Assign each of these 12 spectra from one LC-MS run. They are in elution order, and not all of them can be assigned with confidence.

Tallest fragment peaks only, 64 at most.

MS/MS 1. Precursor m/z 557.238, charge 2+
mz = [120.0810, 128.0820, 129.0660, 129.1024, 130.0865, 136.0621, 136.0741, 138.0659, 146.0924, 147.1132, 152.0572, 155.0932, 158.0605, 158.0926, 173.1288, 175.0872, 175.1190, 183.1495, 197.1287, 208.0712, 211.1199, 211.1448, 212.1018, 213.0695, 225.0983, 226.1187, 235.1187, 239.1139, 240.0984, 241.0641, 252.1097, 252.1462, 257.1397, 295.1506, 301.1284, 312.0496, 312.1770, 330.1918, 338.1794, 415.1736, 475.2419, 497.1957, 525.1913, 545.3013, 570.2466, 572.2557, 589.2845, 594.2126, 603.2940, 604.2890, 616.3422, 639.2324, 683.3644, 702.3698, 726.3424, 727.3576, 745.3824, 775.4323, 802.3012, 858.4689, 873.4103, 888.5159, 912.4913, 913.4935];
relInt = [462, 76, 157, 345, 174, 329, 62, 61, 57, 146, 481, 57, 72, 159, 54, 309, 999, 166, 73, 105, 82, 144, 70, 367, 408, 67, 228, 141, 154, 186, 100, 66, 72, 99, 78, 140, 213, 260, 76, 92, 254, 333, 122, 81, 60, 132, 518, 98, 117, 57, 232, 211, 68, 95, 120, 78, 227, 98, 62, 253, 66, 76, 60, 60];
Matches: {"C(pyrocam)PFHNYHR": 0.75}
Ions assigned:
y1	175.1190
y2	312.1770
y3	475.2419
y4	589.2845
y5	726.3424
y6	873.4103
b2	241.0641
b4	525.1913
b5	639.2324
b6	802.3012
y1-17	158.0926
y4-17	572.2557
a2	213.0695
a4	497.1957
int. HNY	415.1736
Imm-F	120.0810
Imm-Y	136.0741

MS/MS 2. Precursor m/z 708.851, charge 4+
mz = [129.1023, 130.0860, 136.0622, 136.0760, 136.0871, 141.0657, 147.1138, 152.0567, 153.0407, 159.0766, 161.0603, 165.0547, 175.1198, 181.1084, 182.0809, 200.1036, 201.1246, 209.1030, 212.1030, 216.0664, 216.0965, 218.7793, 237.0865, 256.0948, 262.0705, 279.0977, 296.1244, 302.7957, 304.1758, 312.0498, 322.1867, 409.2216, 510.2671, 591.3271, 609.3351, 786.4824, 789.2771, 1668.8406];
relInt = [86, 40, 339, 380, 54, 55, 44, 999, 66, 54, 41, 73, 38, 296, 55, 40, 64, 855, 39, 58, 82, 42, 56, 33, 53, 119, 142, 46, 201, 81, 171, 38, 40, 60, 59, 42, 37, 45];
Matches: {"HAISTVVPSRPVSHHSNTGTNQAGTNY": 0.90}
Monoisotopic mass: 2831.3699 Da
Taxon: Proteus mirabilis
Cleavage: one end was not made by the enzyme
Order taken from the database: H1-A2, V7-T25
Ions assigned:
y1	182.0809
y2	296.1244
b2	209.1030
b3	322.1867
b4	409.2216
b5	510.2671
b6	609.3351
y2-17	279.0977
b3-18	304.1758
b6-18	591.3271
a2	181.1084
int. TG-18	141.0657
int. TG	159.0766
int. QA	200.1036
int. IS	201.1246
int. NT	216.0965
Imm-Y	136.0760

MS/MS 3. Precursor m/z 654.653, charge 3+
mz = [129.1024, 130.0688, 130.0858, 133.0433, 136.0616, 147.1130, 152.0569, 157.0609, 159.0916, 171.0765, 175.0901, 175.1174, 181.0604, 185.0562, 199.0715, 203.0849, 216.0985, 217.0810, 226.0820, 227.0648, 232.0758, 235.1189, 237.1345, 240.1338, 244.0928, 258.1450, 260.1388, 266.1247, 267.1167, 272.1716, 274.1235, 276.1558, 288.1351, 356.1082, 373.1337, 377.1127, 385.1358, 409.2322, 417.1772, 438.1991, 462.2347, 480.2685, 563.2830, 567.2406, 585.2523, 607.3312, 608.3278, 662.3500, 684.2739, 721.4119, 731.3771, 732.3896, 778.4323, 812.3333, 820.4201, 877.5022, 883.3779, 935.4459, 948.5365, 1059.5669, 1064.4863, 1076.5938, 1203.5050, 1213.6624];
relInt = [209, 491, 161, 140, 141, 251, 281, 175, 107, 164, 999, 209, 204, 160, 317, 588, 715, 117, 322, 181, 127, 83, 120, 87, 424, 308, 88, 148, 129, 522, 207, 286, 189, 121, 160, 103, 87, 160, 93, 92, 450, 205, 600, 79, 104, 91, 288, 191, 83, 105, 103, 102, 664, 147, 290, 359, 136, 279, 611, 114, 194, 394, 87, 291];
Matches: {"MAAC(cam)SEVHQAVGLQAHPR": 0.99}
Monoisotopic mass: 1960.9360 Da
Taxon: Proteus mirabilis
Cleavage: one end was not made by the enzyme
Order taken from the database: M1-A2, C4-V7
Ions assigned:
y1	175.1174
y2	272.1716
y3	409.2322
y4	480.2685
y5	608.3278
y6	721.4119
y7	778.4323
y8	877.5022
y9	948.5365
y10	1076.5938
y11	1213.6624
y11^2+	607.3312
b2	203.0849
b3	274.1235
y10-17	1059.5669
a2	175.0901
int. C(cam)SE	377.1127
Imm-C(cam)	133.0433

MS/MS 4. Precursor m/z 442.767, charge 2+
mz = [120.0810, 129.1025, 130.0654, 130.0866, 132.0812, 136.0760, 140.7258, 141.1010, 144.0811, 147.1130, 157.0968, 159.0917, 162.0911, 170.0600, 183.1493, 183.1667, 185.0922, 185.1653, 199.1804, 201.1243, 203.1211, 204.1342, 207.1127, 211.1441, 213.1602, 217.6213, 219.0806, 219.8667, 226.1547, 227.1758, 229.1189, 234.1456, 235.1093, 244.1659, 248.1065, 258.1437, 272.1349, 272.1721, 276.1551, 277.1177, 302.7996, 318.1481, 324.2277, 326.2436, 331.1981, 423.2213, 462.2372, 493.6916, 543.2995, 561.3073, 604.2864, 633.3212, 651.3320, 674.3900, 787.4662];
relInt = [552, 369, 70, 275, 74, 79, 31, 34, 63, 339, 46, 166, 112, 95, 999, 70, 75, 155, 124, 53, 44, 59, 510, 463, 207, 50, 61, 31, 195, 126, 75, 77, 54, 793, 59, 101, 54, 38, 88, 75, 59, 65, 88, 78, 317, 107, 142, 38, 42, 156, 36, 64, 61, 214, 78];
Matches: {"PLIVMSPK": 0.99}
Monoisotopic mass: 883.5201 Da
Taxon: Proteus mirabilis
Order taken from the database: P1-L2
Ions assigned:
y1	147.1130
y2	244.1659
y3	331.1981
y4	462.2372
y5	561.3073
y6	674.3900
b2	211.1441
b3	324.2277
y1-18	129.1025
y1-17	130.0866
y2-18	226.1547
y5-18	543.2995
a2	183.1493
int. SP-28	157.0968
int. SP	185.0922
int. IV-28	185.1653
int. LI-28	199.1804
int. IV	213.1602
int. MS	219.0806
int. LI	227.1758
int. VMS	318.1481
int. LIV	326.2436

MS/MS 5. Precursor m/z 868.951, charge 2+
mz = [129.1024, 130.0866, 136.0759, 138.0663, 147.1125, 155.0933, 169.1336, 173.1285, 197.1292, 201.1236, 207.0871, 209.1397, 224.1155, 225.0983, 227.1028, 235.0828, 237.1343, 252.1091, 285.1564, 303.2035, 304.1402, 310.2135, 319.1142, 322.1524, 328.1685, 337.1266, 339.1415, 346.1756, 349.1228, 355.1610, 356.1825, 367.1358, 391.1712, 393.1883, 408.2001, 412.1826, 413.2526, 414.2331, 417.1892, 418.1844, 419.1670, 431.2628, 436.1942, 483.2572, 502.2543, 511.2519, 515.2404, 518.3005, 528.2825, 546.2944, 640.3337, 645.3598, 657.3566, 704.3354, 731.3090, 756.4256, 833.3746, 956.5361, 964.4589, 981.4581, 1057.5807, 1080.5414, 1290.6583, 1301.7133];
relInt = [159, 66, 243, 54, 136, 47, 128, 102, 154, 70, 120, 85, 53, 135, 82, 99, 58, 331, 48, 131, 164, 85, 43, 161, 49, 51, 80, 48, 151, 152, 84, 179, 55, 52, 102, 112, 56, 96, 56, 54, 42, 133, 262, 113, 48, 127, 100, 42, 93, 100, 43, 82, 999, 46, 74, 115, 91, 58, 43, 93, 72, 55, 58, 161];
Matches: {"PSHNPFTSLVPEQGVK": 0.99}
Monoisotopic mass: 1735.8893 Da
Taxon: Proteus mirabilis
Order taken from the database: P1-H3, P5-F6, S8-L9, P11-E12, G14-V15
Ions assigned:
y1	147.1125
y3	303.2035
y4	431.2628
y6	657.3566
y7	756.4256
y9	956.5361
y10	1057.5807
y12	1301.7133
b3	322.1524
b4	436.1942
b10	1080.5414
y1-18	129.1024
y1-17	130.0866
y4-18	413.2526
y4-17	414.2331
y6-17	640.3337
b3-18	304.1402
b4-18	418.1844
b4-17	419.1670
b5-18	515.2404
b9-17	964.4589
a4	408.2001
int. VP-28	169.1336
int. SL-28	173.1285
int. VP	197.1292
int. SL	201.1236
int. SH-18	207.0871
int. HN-28	224.1155
int. SH	225.0983
int. PE	227.1028
int. HN	252.1091
int. QGV	285.1564
int. LVP	310.2135
int. PFT-18	328.1685
int. SHN	339.1415
int. PFT	346.1756
int. PEQ	355.1610
int. PEQG	412.1826
int. PEQGV	511.2519
int. PFTSL	546.2944
int. PFTSLV	645.3598

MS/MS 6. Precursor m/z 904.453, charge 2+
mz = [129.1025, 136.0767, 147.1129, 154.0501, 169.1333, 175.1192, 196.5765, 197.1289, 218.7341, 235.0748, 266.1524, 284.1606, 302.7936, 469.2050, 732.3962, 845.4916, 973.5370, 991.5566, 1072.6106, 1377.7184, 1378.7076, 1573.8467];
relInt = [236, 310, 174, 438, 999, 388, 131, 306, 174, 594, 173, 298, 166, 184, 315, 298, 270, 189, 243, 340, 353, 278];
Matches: {"SM(ox)PVSSMVQIGTTQGLR": 0.90}
Monoisotopic mass: 1806.8968 Da
Taxon: Proteus mirabilis
Cleavage: one end was not made by the enzyme
Order taken from the database: S1-M2, P3-V4, S5-M7, G11-L16
Ions assigned:
y1	175.1192
y7	732.3962
y8	845.4916
y9	973.5370
y10	1072.6106
y13	1377.7184
y15	1573.8467
b2	235.0748
int. PVS-18	266.1524
int. PVS	284.1606

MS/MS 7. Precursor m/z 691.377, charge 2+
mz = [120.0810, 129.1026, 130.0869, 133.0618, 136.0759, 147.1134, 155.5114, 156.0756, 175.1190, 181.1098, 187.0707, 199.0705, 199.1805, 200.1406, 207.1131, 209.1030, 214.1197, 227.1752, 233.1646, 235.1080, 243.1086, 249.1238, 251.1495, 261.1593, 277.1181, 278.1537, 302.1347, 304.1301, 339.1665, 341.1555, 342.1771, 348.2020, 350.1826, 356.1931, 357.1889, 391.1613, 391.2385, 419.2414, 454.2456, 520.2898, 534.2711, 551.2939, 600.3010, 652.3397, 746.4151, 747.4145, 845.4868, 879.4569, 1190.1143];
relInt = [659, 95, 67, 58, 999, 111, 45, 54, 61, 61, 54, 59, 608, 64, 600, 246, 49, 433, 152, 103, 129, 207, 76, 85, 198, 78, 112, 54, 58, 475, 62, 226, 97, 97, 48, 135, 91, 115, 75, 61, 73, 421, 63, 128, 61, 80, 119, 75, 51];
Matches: {"ILFENLTPLHAN": 0.99}
Monoisotopic mass: 1380.7402 Da
Taxon: Proteus mirabilis
Cleavage: one end was not made by the enzyme
Order taken from the database: F3-E4, N5-L6, H10-A11
Ions assigned:
y1	133.0618
y3	341.1555
y4	454.2456
y5	551.2939
y6	652.3397
y8	879.4569
b2	227.1752
y2-17	187.0707
y5-17	534.2711
y7-18	747.4145
b5-17	600.3010
a2	199.1805
int. PLH	348.2020
int. FEN	391.1613
int. PLHA	419.2414
Imm-F	120.0810

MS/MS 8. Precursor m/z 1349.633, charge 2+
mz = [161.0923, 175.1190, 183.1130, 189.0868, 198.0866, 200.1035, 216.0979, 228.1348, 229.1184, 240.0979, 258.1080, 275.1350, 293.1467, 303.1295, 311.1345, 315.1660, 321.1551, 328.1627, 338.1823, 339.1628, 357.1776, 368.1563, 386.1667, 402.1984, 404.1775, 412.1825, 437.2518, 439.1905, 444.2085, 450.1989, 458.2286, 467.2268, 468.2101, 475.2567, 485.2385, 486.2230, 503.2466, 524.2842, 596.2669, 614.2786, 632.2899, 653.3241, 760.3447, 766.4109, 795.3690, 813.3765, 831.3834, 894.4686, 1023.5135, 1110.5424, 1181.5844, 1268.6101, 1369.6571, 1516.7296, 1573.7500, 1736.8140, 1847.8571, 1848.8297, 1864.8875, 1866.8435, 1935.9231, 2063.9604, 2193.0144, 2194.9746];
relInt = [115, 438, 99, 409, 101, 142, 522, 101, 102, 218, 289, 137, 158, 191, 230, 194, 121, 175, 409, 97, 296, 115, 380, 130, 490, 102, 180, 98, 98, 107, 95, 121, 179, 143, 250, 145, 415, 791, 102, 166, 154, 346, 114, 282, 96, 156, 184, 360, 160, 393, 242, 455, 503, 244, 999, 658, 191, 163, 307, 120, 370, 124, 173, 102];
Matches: {"TSSQVEQAQYGFTSASEQLESVYR isolated at M+3": 0.99}
Monoisotopic mass: 2694.2409 Da
Taxon: Proteus mirabilis
Order taken from the database: T1-S2, S3-Q4
Ions assigned:
y1	175.1190
y2	338.1823
y3	437.2518
y4	524.2842
y5	653.3241
y6	766.4109
y7	894.4686
y8	1023.5135
y9	1110.5424
y10	1181.5844
y11	1268.6101
y12	1369.6571
y13	1516.7296
y14	1573.7500
y15	1736.8140
y16	1864.8875
y17	1935.9231
y18	2063.9604
y19	2193.0144
b2	189.0868
b4	404.1775
b5	503.2466
b6	632.2899
b7	760.3447
b8	831.3834
y2-17	321.1551
y16-17	1847.8571
b3-18	258.1080
b4-18	386.1667
b5-18	485.2385
b5-17	486.2230
b6-18	614.2786
b8-18	813.3765
a2	161.0923
int. SQ-18	198.0866
int. QA	200.1035
int. SQ	216.0979
int. QV	228.1348
int. VE	229.1184
int. SSQ	303.1295
int. SQV	315.1660
int. QAQ	328.1627
int. QVE	357.1776
int. SSQV	402.1984
int. SQVE	444.2085
int. SEQL	458.2286

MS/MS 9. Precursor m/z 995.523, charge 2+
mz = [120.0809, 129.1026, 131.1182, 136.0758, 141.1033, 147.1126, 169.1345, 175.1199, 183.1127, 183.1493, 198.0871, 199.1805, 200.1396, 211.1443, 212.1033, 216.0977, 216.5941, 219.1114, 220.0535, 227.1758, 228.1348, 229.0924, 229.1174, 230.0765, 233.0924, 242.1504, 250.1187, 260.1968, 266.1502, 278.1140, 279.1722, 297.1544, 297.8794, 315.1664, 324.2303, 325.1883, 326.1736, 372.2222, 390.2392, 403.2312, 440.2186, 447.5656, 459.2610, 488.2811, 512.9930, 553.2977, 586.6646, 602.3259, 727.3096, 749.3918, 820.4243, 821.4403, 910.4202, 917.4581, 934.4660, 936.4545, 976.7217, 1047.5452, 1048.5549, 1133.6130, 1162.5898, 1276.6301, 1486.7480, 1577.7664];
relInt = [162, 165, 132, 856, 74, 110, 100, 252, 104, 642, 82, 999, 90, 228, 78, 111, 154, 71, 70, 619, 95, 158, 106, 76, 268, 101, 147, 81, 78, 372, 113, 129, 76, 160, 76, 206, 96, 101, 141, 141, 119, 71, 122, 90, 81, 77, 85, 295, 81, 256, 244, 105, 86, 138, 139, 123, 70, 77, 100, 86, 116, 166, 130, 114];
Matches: {"LIYNPINN(deam)LNAFNNNIK": 0.90, "LIYNPIN(deam)NLNAFNNNIK": 0.05}
Same sequence; the site is what is uncertain.
Monoisotopic mass: 1989.0320 Da
Taxon: Proteus mirabilis
Order taken from the database: P5-I6
Ions assigned, taking the likeliest candidate:
y1	147.1126
y2	260.1968
y4	488.2811
y5	602.3259
y6	749.3918
y7	820.4243
y8	934.4660
y9	1047.5452
y10	1162.5898
y11	1276.6301
y13	1486.7480
b2	227.1758
b3	390.2392
y1-18	129.1026
y8-17	917.4581
b3-18	372.2222
a2	199.1805
int. PI-28	183.1493
int. IN-28	200.1396
int. PI	211.1443
int. NP	212.1033
int. AF	219.1114
int. IN	228.1348
int. NN	229.0924
int. N(deam)L	229.1174
int. NN(deam)	230.0765
int. YN-28	250.1187
int. YN	278.1140
int. NPI	325.1883
int. PINN(deam)L	553.2977
Imm-F	120.0809
Imm-Y	136.0758
y9 isotope	1048.5549

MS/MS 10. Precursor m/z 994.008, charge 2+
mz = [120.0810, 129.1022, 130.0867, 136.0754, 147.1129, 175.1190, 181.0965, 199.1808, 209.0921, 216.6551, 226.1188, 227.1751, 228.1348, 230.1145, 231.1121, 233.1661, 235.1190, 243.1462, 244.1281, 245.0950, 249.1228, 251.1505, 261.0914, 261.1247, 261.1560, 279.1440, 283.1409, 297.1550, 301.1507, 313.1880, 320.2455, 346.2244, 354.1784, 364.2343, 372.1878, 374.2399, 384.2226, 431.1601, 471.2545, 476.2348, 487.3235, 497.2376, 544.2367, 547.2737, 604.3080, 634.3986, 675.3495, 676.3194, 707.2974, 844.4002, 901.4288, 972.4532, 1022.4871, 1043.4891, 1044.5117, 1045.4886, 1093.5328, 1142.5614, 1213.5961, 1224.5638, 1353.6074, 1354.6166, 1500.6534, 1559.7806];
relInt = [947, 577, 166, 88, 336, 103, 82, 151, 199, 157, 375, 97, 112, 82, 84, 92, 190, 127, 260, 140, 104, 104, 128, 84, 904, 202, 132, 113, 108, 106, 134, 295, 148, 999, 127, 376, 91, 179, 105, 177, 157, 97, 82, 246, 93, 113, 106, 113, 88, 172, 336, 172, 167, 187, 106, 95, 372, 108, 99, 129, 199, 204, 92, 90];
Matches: {"IIHPM(ox)GEIDAMEFLINK": 0.75}
Ions assigned:
y1	147.1129
y2	261.1560
y3	374.2399
y4	487.3235
y5	634.3986
b2	227.1751
b3	364.2343
b9	1022.4871
b10	1093.5328
b10^2+	547.2737
b11	1224.5638
b12	1353.6074
y1-18	129.1022
y1-17	130.0867
y2-18	243.1462
y2-17	244.1281
y14-64	1559.7806
b3-18	346.2244
a2	199.1808
int. IN	228.1348
int. HP	235.1190
int. PM(ox)	245.0950
int. IH	251.1505
int. ME	261.0914
int. PM(ox)GE	431.1601
Imm-F	120.0810
b12 isotope	1354.6166

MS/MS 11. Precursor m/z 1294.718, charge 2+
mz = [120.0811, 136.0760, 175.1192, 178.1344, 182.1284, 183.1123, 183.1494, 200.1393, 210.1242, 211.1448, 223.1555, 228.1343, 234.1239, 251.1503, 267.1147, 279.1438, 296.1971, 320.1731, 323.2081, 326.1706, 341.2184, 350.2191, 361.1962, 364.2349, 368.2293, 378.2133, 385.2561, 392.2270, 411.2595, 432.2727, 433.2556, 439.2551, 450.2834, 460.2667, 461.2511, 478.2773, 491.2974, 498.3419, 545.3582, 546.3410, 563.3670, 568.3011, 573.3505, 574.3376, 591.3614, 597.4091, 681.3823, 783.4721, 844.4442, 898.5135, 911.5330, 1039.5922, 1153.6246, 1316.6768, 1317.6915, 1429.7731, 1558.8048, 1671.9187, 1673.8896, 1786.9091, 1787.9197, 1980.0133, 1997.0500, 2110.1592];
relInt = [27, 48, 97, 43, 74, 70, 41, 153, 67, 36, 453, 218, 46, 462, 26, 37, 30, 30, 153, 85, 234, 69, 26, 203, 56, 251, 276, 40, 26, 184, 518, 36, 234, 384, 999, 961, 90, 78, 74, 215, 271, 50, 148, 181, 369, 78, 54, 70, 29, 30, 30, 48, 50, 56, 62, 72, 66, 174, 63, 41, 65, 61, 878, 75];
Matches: {"QVLHIPLDIELYNQQGEVIPLR isolated at M+1": 0.99}
Monoisotopic mass: 2586.4170 Da
Taxon: Proteus mirabilis
Order taken from the database: Q1-V2, P6-D8, L11-Y12, G16-E17, P20-L21
Ions assigned:
y1	175.1192
y3	385.2561
y4	498.3419
y5	597.4091
y7	783.4721
y8	911.5330
y9	1039.5922
y10	1153.6246
y12	1429.7731
y13	1558.8048
y14	1671.9187
y17	1997.0500
y18	2110.1592
b2	228.1343
b3	341.2184
b4	478.2773
b5	591.3614
y3-17	368.2293
b2-18	210.1242
b3-18	323.2081
b4-18	460.2667
b4-17	461.2511
b5-18	573.3505
b5-17	574.3376
b8-18	898.5135
b15-17	1787.9197
a2	200.1393
a4	450.2834
a5	563.3670
int. IP-28	183.1494
int. IP	211.1448
int. LH-28	223.1555
int. LH	251.1503
int. PLD	326.1706
int. VLH	350.2191
int. LHI	364.2349
int. IPLD	439.2551
int. PLDIE	568.3011
int. PLDIEL	681.3823
Imm-Y	136.0760

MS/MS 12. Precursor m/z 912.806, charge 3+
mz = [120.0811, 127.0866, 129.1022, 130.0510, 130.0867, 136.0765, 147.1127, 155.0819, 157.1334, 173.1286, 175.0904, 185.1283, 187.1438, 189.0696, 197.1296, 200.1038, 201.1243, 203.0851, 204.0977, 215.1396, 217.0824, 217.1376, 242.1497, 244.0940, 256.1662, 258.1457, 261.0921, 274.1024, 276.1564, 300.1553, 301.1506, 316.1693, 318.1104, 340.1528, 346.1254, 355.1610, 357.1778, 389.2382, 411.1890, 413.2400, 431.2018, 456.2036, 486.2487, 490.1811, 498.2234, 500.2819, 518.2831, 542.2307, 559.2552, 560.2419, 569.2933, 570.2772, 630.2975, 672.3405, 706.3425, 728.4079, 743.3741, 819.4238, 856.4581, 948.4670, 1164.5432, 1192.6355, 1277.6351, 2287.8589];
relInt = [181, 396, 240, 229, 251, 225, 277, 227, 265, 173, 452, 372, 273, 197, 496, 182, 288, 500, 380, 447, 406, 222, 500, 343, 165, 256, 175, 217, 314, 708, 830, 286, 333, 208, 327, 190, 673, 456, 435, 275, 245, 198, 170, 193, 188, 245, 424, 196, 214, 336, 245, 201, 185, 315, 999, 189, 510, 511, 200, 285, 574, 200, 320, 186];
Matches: {"AMLQDIAILTNGTVISEEIGM(ox)ELEK isolated at M+2": 0.85}
Monoisotopic mass: 2733.3816 Da
Taxon: Proteus mirabilis
Order taken from the database: A1-M2, Q4-D5, L9-M21
Ions assigned:
y1	147.1127
y2	276.1564
y3	389.2382
y4	518.2831
b2	203.0851
b3	316.1693
b5	559.2552
b6	672.3405
b7	743.3741
b8	856.4581
y1-18	129.1022
y1-17	130.0867
y2-18	258.1457
b5-17	542.2307
a2	175.0904
int. DIA	300.1553
int. SEE	346.1254
int. LQD	357.1778
int. DIAI	413.2400

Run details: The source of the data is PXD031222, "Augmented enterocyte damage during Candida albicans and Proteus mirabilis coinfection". The study's record names Candida albicans and Proteus mirabilis HI4320. The sample: strain: HI4320; medium: KBM cell culture medium; treatment: none (unconditioned medium); time: 5 h. Protein digestion was performed with trypsin. MS/MS acquired on Q Exactive HF.